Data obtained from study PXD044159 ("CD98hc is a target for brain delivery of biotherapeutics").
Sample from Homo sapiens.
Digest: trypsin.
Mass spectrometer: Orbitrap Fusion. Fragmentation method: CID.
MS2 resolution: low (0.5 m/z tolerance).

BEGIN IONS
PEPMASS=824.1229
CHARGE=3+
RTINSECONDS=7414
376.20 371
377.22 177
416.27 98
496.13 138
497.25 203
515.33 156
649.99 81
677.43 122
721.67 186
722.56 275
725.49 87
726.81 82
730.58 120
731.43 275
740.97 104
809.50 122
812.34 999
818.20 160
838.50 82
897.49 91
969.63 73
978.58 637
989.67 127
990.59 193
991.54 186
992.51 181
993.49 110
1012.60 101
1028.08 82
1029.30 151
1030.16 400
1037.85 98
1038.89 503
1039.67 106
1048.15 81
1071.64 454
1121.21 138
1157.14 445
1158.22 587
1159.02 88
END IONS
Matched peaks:
  376.20 y1 +K(+229.16)
  677.43 y4 +TTV
  1012.60 y7 +PSE(+21.98)
  978.58 y16++
  1028.08 y17++ +V
  1071.64 y18++ +S
  416.27 b2 +(+229.16)-VS
  515.33 b3 +V
  725.49 b5 +PL
  838.50 b6 +I
  1037.85 b8 +AQ
  1048.15 b18++
  969.63 y16-H2O++
  497.25 b3-H2O
  989.67 b17-H2O++
  1038.89 b18-H2O++
  897.49 b15++ or y6-H2O
  818.20 precursor-H2O+++
Suggested sequence: (+229.16)-VSVPLIAQGNSYPSETTVK(+229.16), carrying a sodium ion in place of a proton (+21.982 Da) at an undetermined site, strong
Protein's organism: Homo sapiens | Neutral mass: 2469.347 Da